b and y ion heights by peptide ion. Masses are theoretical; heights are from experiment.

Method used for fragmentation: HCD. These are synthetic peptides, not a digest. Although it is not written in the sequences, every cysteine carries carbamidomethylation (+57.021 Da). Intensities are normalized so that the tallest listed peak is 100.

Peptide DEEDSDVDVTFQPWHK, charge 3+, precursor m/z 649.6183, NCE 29
(147.113, 22) (y1)
(245.077, 100) (b2)
(284.172, 20) (y2)
(374.119, 12) (b3)
(421.719, 2) (y6 2+)
(470.251, 5) (y3)
(472.243, 8) (y7 2+)
(489.146, 5) (b4)
(521.777, 10) (y8 2+)
(567.304, 88) (y4)
(576.178, 2) (b5)
(579.291, 9) (y9 2+)
(628.825, 12) (y10 2+)
(686.338, 11) (y11 2+)
(691.205, 6) (b6)
(695.362, 10) (y5)
(729.854, 15) (y12 2+)
(787.368, 18) (y13 2+)
(790.274, 5) (b7)
(842.431, 31) (y6)
(851.889, 22) (y14 2+)
(905.301, 4) (b8)
(943.478, 69) (y7)
(1004.369, 2) (b9)
(1042.547, 20) (y8)
(1157.574, 37) (y9)
(1256.642, 5) (y10)

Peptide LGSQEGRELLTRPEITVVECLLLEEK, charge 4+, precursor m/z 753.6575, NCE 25
(147.113, 7) (y1)
(171.113, 5) (b2)
(258.145, 5) (b3)
(276.155, 10) (y2)
(316.187, 1) (y5 2+)
(372.729, 3) (y6 2+)
(405.198, 20) (y3)
(452.744, 12) (y7 2+)
(485.751, 3) (b9 2+)
(517.265, 8) (y8 2+)
(518.282, 38) (y4)
(560.641, 2) (b15 3+)
(566.800, 11) (y9 2+)
(594.323, 12) (b16 3+)
(616.334, 2) (y10 2+)
(627.346, 5) (b17 3+)
(631.366, 33) (y5)
(660.369, 9) (b18 3+)
(703.383, 7) (b19 3+)
(728.369, 2) (b7)
(744.450, 24) (y6)
(756.727, 4) (b20 3+)
(783.915, 4) (b14 2+)
(794.421, 4) (b21 3+)
(832.116, 3) (b22 3+)
(833.128, 3) (y21 3+)
(840.457, 11) (b15 2+)
(890.981, 50) (b16 2+)
(904.481, 37) (y7)
(918.828, 3) (y23 3+)
(940.515, 100) (b17 2+)
(947.839, 9) (y24 3+)
(966.846, 20) (y25 3+)
(990.050, 39) (b18 2+)
(1021.564, 2) (y17 2+)
(1033.523, 38) (y8)
(1054.571, 23) (b19 2+)
(1132.592, 13) (y9)
(1134.586, 17) (b20 2+)
(1191.128, 8) (b21 2+)
(1231.660, 2) (y10)
(1247.670, 5) (b22 2+)

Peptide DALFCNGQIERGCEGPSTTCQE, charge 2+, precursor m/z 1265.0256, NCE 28
(187.071, 21) (b2)
(276.119, 42) (y2)
(300.155, 64) (b3)
(436.150, 100) (y3)
(447.224, 19) (b4)
(537.197, 51) (y4)
(607.254, 20) (b5)
(638.245, 30) (y5)
(725.277, 7) (y6)
(778.319, 16) (b7)
(822.330, 76) (y7)
(879.351, 91) (y8)
(906.377, 25) (b8)
(946.407, 9) (b17 2+)
(1008.394, 13) (y9)
(1019.461, 16) (b9)
(1041.917, 28) (y18 2+)
(1115.452, 19) (y19 2+)
(1127.470, 13) (b20 2+)
(1148.504, 8) (b10)
(1225.446, 20) (y11)
(1304.605, 28) (b11)
(1361.627, 11) (b12)
(1381.547, 14) (y12)
(1510.590, 12) (y13)

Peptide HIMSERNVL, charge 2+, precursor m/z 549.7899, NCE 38
(132.102, 3) (y1)
(251.150, 26) (b2)
(377.687, 2) (b6 2+)
(382.191, 2) (b3)
(434.708, 3) (b7 2+)
(501.314, 8) (y4)
(598.265, 1) (b5)
(630.357, 2) (y5)
(717.389, 15) (y6)
(848.429, 100) (y7)
(961.514, 44) (y8)

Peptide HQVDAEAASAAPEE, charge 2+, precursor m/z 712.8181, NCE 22
(148.060, 1) (y1)
(266.125, 1) (b2)
(277.103, 1) (y2)
(365.193, 1) (b3)
(374.156, 100) (y3)
(376.172, 1) (b7 2+)
(411.691, 1) (b8 2+)
(445.193, 20) (y4)
(455.207, 1) (b9 2+)
(480.220, 1) (b4)
(490.725, 2) (b10 2+)
(516.230, 3) (y5)
(526.244, 5) (b11 2+)
(551.257, 1) (b5)
(574.770, 1) (b12 2+)
(603.262, 2) (y6)
(639.291, 1) (b13 2+)
(674.299, 1) (y7)
(680.300, 2) (b6)
(745.336, 1) (y8)
(751.337, 2) (b7)
(822.374, 7) (b8)
(909.406, 4) (b9)
(980.443, 9) (b10)
(1051.480, 74) (b11)
(1277.576, 1) (b13)

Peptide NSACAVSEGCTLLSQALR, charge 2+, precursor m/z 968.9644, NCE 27
(175.119, 7) (y1)
(202.082, 8) (b2)
(273.119, 8) (b3)
(288.203, 5) (y2)
(359.240, 6) (y3)
(433.150, 11) (b4)
(487.299, 7) (y4)
(504.187, 16) (b5)
(574.331, 27) (y5)
(603.255, 19) (b6)
(687.415, 13) (y6)
(690.288, 2) (b7)
(800.499, 8) (y7)
(819.330, 2) (b8)
(832.908, 4) (y15 2+)
(868.427, 6) (y16 2+)
(876.352, 2) (b9)
(901.547, 11) (y8)
(1061.577, 12) (y9)
(1118.599, 46) (y10)
(1247.641, 25) (y11)
(1334.673, 100) (y12)
(1363.598, 2) (b13)
(1433.742, 23) (y13)
(1504.779, 16) (y14)
(1664.809, 7) (y15)

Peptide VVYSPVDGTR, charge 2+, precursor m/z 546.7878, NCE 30
(175.119, 4) (y1)
(199.144, 50) (b2)
(322.672, 40) (y6 2+)
(333.188, 18) (y3)
(362.207, 8) (b3)
(366.188, 6) (y7 2+)
(447.719, 2) (y8 2+)
(448.215, 6) (y4)
(449.239, 4) (b4)
(546.292, 41) (b5)
(547.283, 24) (y5)
(644.336, 55) (y6)
(731.368, 40) (y7)
(894.432, 100) (y8)
(993.500, 5) (y9)

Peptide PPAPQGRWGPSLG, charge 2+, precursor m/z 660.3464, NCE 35
(189.123, 4) (y2)
(195.113, 30) (b2)
(266.150, 30) (b3)
(276.155, 1) (y3)
(363.203, 2) (b4)
(373.208, 10) (y4)
(430.230, 4) (y5)
(445.735, 1) (b8 2+)
(474.246, 1) (b9 2+)
(479.249, 2) (y9 2+)
(491.261, 2) (b5)
(527.775, 70) (y10 2+)
(563.294, 5) (y11 2+)
(566.288, 6) (b11 2+)
(611.820, 9) (y12 2+)
(616.309, 3) (y6)
(622.830, 1) (b12 2+)
(704.384, 2) (b7)
(772.410, 2) (y7)
(829.432, 26) (y8)
(947.485, 2) (b9)
(957.490, 20) (y9)
(1054.543, 100) (y10)
(1125.580, 39) (y11)
(1222.633, 49) (y12)

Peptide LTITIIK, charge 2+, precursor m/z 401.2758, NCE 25
(147.113, 8) (y1)
(215.139, 40) (b2)
(260.197, 16) (y2)
(294.210, 3) (y5 2+)
(328.223, 8) (b3)
(344.734, 1) (y6 2+)
(373.281, 8) (y3)
(429.271, 6) (b4)
(474.329, 29) (y4)
(542.355, 3) (b5)
(587.413, 100) (y5)
(655.439, 1) (b6)
(688.460, 87) (y6)

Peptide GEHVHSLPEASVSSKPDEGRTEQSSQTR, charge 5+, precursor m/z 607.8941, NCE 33
(175.119, 5) (y1)
(187.071, 3) (b2)
(212.103, 2) (b4 2+)
(280.632, 5) (b5 2+)
(324.148, 19) (b6 2+)
(380.690, 15) (b7 2+)
(423.199, 10) (b4)
(429.217, 6) (b8 2+)
(491.257, 2) (y4)
(493.738, 7) (b9 2+)
(497.566, 22) (y13 3+)
(529.257, 3) (b10 2+)
(540.264, 5) (y14 3+)
(560.258, 11) (b5)
(569.275, 2) (y15 3+)
(572.773, 5) (b11 2+)
(575.284, 11) (y10 2+)
(578.289, 6) (y5)
(598.286, 14) (y16 3+)
(622.307, 3) (b12 2+)
(631.308, 12) (y17 3+)
(639.805, 28) (y11 2+)
(647.290, 19) (b6)
(660.319, 22) (y18 3+)
(683.998, 32) (y19 3+)
(697.319, 13) (y12 2+)
(706.348, 4) (y6)
(727.012, 16) (y20 3+)
(745.845, 100) (y13 2+)
(759.363, 32) (y21 3+)
(760.374, 24) (b7)
(809.893, 6) (y14 2+)
(853.409, 17) (y15 2+)
(896.925, 30) (y16 2+)
(946.459, 9) (y17 2+)
(989.975, 7) (y18 2+)
(1025.493, 8) (y19 2+)
(1090.015, 3) (y20 2+)

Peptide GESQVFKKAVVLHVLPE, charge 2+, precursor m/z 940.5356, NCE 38
(148.060, 11) (y1)
(187.071, 41) (b2)
(245.113, 100) (y2)
(274.103, 12) (b3)
(358.197, 15) (y3)
(402.162, 21) (b4)
(501.230, 20) (b5)
(648.299, 7) (b6)
(712.406, 33) (b13 2+)
(975.526, 12) (b9)
(1074.594, 12) (b10)
(1173.663, 8) (b11)
(1423.806, 7) (b13)